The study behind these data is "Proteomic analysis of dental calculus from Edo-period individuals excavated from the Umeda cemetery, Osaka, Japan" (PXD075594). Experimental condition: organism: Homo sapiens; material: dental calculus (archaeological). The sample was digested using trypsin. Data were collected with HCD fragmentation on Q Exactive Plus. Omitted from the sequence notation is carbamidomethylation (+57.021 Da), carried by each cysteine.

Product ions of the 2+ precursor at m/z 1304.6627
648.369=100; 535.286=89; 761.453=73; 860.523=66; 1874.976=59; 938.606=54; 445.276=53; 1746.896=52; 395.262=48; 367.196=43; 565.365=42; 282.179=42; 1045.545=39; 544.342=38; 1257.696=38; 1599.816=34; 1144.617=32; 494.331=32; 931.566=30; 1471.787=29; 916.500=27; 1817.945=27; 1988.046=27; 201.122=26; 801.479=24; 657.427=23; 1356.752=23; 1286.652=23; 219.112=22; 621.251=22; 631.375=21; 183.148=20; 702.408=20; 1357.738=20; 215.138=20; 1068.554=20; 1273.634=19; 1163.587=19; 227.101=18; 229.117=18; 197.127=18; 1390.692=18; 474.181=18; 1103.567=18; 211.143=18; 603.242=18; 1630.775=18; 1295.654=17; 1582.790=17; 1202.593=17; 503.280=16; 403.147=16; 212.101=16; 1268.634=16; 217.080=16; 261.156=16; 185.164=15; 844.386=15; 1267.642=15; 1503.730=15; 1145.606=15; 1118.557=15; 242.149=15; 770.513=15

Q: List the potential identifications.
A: TDADAFLGAFQDVLVEN[Deamidated]VAKGEAVK (prob. 99%)

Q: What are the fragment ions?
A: 1874.98 y18 | 1746.90 y16 | 1045.55 y10 | 1257.70 y12 | 1144.62 y11 | 1471.79 y14 | 916.50 y9 | 1817.95 y17 | 1988.05 y19 | 801.48 y8 | 1356.75 y13 | 621.25 b6 | 631.38 y6 | 702.41 y7 | 474.18 b5 | 1103.57 y21^2+ | 603.24 b6-H2O | 1295.65 p-H2O^2+ | 503.28 y5 | 403.15 b4 | 217.08 b2 | 844.39 b9-H2O | 242.15 internal LGA

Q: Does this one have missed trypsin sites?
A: 1, on the C-terminal side of K20.

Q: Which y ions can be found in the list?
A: y5, y6, y7, y8, y9, y10, y11, y12, y13, y14, y16, y17, y18, y19 and y21.